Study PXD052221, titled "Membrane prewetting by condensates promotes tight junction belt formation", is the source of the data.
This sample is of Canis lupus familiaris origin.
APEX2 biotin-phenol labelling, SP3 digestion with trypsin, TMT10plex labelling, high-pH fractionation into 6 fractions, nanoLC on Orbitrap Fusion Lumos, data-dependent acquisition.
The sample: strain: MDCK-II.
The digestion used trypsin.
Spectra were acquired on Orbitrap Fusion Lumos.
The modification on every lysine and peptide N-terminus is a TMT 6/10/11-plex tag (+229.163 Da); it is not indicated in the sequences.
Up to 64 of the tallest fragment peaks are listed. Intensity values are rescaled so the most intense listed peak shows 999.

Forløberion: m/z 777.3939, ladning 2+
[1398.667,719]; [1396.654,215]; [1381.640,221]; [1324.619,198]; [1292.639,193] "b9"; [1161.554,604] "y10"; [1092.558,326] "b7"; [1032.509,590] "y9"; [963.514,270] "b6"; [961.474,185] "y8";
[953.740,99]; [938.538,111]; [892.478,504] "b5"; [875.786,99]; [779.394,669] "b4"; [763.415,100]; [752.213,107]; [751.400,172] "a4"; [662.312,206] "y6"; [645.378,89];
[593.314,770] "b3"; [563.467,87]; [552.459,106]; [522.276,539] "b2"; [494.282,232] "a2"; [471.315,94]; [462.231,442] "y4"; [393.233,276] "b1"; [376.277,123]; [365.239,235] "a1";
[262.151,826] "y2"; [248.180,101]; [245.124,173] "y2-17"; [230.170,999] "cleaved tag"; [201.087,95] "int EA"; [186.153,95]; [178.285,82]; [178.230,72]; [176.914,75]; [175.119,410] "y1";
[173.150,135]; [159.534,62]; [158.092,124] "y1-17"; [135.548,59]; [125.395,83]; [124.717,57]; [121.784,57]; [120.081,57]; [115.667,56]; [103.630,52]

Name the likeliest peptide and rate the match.
YEAWLAEAESR
Confidence: 99%
Alternatives: n/a

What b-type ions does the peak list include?
b1, b2, b3, b4, b5, b6, b7 and b9.

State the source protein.
Thyroid hormone receptor interactor 10 (TRIP10, A0A8C0Z5V5), residues 464 to 474.

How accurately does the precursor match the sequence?
The computed m/z is 777.3935; the error is therefore +0.5 ppm.

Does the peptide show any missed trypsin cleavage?
None present.